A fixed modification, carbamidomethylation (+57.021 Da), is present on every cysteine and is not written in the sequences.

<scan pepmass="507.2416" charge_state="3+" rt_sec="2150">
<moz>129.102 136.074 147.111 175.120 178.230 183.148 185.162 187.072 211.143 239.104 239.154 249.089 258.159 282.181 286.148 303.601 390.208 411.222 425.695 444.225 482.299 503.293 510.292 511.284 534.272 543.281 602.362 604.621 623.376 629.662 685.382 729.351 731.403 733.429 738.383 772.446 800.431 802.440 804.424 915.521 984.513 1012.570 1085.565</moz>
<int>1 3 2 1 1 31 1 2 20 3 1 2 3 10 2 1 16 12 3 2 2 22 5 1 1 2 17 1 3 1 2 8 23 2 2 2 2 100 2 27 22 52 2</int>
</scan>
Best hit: ADTM(ox)TPDEVHLFK
Match confidence: good, 90%
Alternative assignments: none
Theoretical neutral mass: 1518.7024 Da; Precursor error: +0.3 ppm; Backbone bonds with an ion: 5 of 12; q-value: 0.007; Species: Drosophila melanogaster
Marked peaks: y8 at 984.513, y9 at 1085.565, b2 at 187.072, y6 at 772.446, y9²⁺ at 543.281, y1 at 147.111, y9-H2O²⁺ at 534.272, y1-H2O at 129.102

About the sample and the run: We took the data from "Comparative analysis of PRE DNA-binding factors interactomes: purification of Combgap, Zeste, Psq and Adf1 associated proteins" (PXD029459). The origin of the sample is Drosophila melanogaster. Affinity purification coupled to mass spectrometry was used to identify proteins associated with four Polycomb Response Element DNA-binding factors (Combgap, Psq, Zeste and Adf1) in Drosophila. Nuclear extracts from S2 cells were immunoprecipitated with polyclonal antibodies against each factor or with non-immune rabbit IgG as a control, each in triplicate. The digest was prepared with trypsin. The instrument used was Orbitrap Fusion Lumos.